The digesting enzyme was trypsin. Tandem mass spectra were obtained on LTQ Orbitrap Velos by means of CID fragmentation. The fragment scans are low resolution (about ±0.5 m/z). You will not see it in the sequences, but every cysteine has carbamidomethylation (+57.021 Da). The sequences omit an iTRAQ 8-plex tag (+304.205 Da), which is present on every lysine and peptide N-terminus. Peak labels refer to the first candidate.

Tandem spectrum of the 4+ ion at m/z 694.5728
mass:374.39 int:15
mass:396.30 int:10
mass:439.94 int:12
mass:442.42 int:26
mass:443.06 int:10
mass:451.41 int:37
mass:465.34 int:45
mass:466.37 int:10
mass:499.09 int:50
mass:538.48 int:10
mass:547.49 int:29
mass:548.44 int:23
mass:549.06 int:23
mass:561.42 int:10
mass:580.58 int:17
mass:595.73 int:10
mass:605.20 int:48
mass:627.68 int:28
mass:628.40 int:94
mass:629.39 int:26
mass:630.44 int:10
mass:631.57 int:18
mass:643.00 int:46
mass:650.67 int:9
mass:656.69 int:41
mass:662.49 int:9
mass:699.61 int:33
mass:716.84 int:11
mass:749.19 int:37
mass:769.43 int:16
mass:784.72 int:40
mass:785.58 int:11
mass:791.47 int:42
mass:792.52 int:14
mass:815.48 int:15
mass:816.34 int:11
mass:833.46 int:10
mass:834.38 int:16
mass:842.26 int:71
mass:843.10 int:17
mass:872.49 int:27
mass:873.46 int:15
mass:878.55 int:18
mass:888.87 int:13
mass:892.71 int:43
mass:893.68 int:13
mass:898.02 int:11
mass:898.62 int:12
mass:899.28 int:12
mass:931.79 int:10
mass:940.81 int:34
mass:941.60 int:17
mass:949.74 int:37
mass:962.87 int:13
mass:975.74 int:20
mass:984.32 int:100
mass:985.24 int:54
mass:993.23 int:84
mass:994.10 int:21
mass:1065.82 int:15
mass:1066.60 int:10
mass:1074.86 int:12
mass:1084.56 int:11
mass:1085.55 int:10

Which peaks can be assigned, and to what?
b1 = 465.34, b1 M+1 = 466.37, y4 = 561.42, b2 = 628.40, b2 M+1 = 629.39, y10^2+ = 643.00, y11^2+ = 699.61, y12^2+ = 749.19, y13^2+ = 784.72, b3 = 791.47, b3 M+1 = 792.52, y14^2+ = 842.26, b4 = 878.55, y15^2+ = 892.71, y16^2+ = 949.74, y17^2+ = 993.23, y18^2+ = 1074.86

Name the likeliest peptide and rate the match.
CYYSNTDAVIYVVDSCDRDR (99%)